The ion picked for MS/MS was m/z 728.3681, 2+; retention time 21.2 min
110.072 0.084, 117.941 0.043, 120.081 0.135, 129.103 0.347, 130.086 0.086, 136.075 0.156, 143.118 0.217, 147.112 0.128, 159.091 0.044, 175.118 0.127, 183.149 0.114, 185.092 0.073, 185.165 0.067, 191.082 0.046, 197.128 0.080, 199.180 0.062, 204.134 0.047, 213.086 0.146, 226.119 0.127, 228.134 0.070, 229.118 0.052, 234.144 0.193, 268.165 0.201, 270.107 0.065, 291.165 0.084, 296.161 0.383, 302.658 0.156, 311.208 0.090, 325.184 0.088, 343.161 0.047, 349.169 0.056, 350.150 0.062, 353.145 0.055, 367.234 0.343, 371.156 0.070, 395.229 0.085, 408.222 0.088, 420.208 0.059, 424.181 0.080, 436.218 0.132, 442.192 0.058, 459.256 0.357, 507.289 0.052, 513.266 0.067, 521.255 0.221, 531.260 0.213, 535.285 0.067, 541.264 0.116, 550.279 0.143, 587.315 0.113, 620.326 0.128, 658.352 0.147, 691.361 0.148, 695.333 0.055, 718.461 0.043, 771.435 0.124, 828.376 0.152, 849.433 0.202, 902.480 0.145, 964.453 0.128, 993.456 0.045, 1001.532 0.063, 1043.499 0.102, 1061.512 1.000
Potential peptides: {"(pyro)-QLAVPDGTAVTADSK": "secure, 99%"}
Formula: C62H102N16O24
Monoisotopic mass: 1454.7253 Da
Share of listed intensity explained: 55%
Bonds covered: 11 of 14
Protein: Carrier domain-containing protein (LOC100823600, A0A0Q3IJU7)
Organism: Brachypodium distachyon
Observed mass: 1454.722 Da
Fragment annotation:
147.112 y1
234.144 y2
349.169 y3
420.208 y4
521.255 y5
620.326 y6
691.361 y7
849.433 y9
964.453 y10
1061.512 y11
531.260 y11^2
296.161 b3
395.229 b4
129.103 y1-H2O
130.086 y1-NH3
1043.499 y11-H2O
197.128 a2
268.165 a3
367.234 a4
185.092 int(PD-CO)
213.086 int(PD)
270.107 int(PDG)
371.156 int(PDGT)
442.192 int(PDGTA)
541.264 int(PDGTAV)

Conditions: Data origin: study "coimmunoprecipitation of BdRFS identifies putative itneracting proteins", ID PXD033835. Sample source (organism): Brachypodium distachyon. Recorded for this sample: material: leaf; health: healthy; extract: co-immunoprecipitation eluate, in-gel trypsin digest. Digest: trypsin. MS2 spectra: HCD, acquired on Q Exactive HF.